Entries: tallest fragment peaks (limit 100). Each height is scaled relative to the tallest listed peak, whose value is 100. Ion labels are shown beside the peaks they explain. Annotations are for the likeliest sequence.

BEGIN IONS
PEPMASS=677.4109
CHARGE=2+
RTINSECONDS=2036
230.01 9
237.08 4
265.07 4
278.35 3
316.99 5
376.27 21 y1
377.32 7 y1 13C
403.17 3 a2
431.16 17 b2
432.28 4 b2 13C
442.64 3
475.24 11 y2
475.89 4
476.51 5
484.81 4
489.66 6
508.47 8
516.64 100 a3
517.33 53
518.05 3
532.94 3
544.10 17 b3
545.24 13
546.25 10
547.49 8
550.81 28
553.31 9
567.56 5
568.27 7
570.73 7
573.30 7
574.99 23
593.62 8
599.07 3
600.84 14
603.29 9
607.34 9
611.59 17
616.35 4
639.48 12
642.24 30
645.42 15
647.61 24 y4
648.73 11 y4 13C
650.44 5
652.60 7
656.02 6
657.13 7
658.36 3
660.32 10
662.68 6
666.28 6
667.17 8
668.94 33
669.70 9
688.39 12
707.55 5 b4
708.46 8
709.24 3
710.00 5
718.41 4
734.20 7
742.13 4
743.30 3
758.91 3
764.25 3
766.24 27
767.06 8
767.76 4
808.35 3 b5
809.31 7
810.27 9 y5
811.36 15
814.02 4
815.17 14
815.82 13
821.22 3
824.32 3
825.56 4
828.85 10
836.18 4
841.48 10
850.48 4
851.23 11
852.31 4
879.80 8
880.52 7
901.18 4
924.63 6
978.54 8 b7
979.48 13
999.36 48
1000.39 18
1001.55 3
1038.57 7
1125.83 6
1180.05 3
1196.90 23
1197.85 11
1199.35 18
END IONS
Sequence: [+229.1629]-SNLYTAVK[+229.1629] - 99%
PTMs: a TMT 6/10/11-plex tag on the N-terminus and a TMT 6/10/11-plex tag on K8
Chemical formula: C56[13C]8H106N12[15N]2O17
Precursor mass error: +0.2 ppm
Matched intensity: 23%
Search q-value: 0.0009
Protein match: DNA helicase B (Helb, Q6NVF4)
Residues: 698-705
Species: Mus musculus
Precursor neutral mass: 1352.807 Da
Residues whose order the peaks leave open: S1-N2

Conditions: The study's record names Homo sapiens and Mus musculus. Sorted reticulocytes lysed in urea, reduced/alkylated, chloroform-methanol precipitated, Trypsin/LysC digested, TMT labeled, pooled, basic pH reversed-phase fractionated (12 fractions), nanoLC on Accucore C18, Orbitrap Lumos/Ascend with FAIMS in SPS-MS3 mode. Recorded for this sample: material: sorted blood reticulocytes; method: TMT multiplexed, SPS-MS3 with FAIMS; fraction: BPRP fraction 12. enzyme=trypsin. Peptides were fragmented with CID. Fragment tolerance: 0.5 m/z.